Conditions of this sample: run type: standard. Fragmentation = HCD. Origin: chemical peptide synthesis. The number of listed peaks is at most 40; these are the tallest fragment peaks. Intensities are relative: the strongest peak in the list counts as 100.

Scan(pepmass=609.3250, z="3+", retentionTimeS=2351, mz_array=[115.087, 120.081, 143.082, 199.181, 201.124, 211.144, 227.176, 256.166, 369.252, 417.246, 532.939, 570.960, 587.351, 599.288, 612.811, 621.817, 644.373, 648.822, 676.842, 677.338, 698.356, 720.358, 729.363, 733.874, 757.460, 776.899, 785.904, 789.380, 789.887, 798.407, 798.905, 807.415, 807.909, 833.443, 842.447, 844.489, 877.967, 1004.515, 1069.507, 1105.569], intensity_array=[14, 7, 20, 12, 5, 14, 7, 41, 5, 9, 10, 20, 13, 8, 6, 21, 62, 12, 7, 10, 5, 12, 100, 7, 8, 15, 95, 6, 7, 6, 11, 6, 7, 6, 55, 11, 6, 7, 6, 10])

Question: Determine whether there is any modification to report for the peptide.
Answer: Yes, modified as follows: carbamidomethylation on C9.

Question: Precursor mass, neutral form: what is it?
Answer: From (m/z − 1.00728) × 3 we get 1824.953 Da.

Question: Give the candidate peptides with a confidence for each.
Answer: AALLSQHTC[Carbamidomethyl]SIGGLLER
Reliability: very high

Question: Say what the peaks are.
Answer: a2 (115.087); b2 (143.082); LL-28 internal (199.181); LS internal (201.124); LL internal (227.176); b3 (256.166); b4 (369.252); y3 (417.246); y5 (587.351); y11-18(2+) (612.811); y11(2+) (621.817); y6 (644.373); b13(2+) (648.822); y12-18(2+) (676.842); y12-17(2+) (677.338); y13-18(2+) (720.358); y13(2+) (729.363); y7 (757.460); y14-18(2+) (776.899); y14(2+) (785.904); y15-18(2+) (833.443); y15(2+) (842.447); y8 (844.489); y16(2+) (877.967); y9 (1004.515); b10 (1069.507); y10 (1105.569)

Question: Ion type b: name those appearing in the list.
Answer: b2, b3, b4, b10 and b13.